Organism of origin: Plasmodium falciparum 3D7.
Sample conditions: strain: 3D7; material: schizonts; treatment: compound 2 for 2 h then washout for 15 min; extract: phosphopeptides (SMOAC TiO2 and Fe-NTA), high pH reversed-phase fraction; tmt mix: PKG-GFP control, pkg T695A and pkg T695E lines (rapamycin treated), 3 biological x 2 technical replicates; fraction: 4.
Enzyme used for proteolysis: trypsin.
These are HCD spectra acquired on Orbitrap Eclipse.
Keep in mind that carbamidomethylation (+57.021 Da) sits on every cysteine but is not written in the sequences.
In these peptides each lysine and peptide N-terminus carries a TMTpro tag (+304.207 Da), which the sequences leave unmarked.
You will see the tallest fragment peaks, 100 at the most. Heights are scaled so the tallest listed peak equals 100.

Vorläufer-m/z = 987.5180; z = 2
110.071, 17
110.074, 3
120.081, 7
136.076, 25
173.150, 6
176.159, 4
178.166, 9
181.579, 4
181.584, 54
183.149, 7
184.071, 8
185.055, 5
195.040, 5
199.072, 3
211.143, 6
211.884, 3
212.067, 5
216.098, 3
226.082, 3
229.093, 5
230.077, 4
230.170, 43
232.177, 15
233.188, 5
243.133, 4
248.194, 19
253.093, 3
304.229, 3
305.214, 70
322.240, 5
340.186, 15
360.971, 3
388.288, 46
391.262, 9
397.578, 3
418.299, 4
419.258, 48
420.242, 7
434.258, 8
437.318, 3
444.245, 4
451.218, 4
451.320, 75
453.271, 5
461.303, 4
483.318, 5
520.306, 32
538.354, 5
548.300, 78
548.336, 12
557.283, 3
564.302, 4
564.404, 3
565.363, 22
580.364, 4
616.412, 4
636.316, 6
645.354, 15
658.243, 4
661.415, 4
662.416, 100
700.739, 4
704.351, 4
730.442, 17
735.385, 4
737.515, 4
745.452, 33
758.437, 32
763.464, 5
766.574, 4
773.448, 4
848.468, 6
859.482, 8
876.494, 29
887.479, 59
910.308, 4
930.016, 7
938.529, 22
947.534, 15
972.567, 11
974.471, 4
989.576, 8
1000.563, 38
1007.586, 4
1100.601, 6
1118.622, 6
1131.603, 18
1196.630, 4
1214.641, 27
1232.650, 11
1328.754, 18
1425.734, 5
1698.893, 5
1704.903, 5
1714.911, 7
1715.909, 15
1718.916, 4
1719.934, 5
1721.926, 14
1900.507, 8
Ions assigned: 183.149 = int PI-28, 211.143 = int PI, 243.133 = int IE, 305.214 = tag ion, 340.186 = int EPI, 391.262 = a1, 419.258 = b1, 451.320 = y1, 453.271 = int PIEL, 520.306 = a2, 548.300 = b2, 548.336 = y2-17, 565.363 = y2, 645.354 = b3, 662.416 = y3, 730.442 = a4, 745.452 = y4-98, 758.437 = b4, 859.482 = a5, 876.494 = y5-98, 887.479 = b5, 938.529 = parent-98^2, 972.567 = a6, 974.471 = y5, 989.576 = y6-98, 1000.563 = b6, 1118.622 = y7-98, 1131.603 = b7, 1214.641 = b8-98, 1328.754 = y9-98, 1425.734 = b10-98
Plausible peptides:
1. NEPIELMT[+79.9663]PNK (prob. 99%)
PTMs: phosphorylation on T8
Precursor error: +1.2 ppm
Bond coverage: 10 of 10
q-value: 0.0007
Source protein: Uncharacterized protein (PF3D7_1237500, Q8I548)
Position in protein: 1029-1039
Organism: Plasmodium falciparum
Residues whose order the peaks leave open: none